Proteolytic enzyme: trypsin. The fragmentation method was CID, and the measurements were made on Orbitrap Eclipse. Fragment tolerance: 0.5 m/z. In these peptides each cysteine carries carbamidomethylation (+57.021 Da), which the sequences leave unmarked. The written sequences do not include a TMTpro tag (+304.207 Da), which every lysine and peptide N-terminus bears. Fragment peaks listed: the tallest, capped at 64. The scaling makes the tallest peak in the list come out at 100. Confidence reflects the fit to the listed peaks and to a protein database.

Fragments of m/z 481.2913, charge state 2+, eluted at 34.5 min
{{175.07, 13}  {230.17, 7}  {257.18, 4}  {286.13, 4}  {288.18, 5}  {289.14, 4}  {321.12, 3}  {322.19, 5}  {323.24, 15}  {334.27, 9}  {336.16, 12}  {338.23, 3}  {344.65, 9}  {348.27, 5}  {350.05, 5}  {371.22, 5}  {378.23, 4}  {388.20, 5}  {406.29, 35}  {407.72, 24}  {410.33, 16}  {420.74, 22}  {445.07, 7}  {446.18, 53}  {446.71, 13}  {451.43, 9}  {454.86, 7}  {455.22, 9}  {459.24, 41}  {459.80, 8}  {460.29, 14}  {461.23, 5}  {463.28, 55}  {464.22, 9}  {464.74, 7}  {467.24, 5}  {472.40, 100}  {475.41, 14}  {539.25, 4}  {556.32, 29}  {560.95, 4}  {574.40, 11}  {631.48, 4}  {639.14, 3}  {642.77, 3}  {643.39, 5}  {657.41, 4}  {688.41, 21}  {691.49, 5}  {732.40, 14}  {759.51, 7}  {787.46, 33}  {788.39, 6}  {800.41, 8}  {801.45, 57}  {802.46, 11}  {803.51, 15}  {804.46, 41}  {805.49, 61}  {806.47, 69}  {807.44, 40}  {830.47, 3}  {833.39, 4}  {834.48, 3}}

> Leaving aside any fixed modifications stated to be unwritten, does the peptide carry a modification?
No.

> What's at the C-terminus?
R (arginine).

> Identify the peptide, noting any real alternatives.
TPAGGVR
Conf.: confident
Next best: none in contention

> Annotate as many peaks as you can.
precursor-H2O++ = 472.40, y5+ = 459.24, b1+ = 406.29, b6+ = 787.46, y6+ or b3-H2O+ = 556.32, b5+ = 688.41, a2+ = 475.41, y1+ = 175.07, b3+ = 574.40, a6+ = 759.51, y5++ = 230.17, b6+ isotope = 788.39, y4-NH3+ = 371.22, y4+ = 388.20, b4+ = 631.48, y2-NH3+ = 257.18, a1+ = 378.23, y6-NH3+ = 539.25

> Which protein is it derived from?
Putative succinate dehydrogenase [membrane anchor subunit] (Succinic dehydrogenase) (KY5_5207c, A0A291QFK5), residues 14 to 20.

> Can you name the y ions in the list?
y1, y4 and y5.

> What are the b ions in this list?
b1, b3, b4, b5 and b6.

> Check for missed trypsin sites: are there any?
No missed cleavages.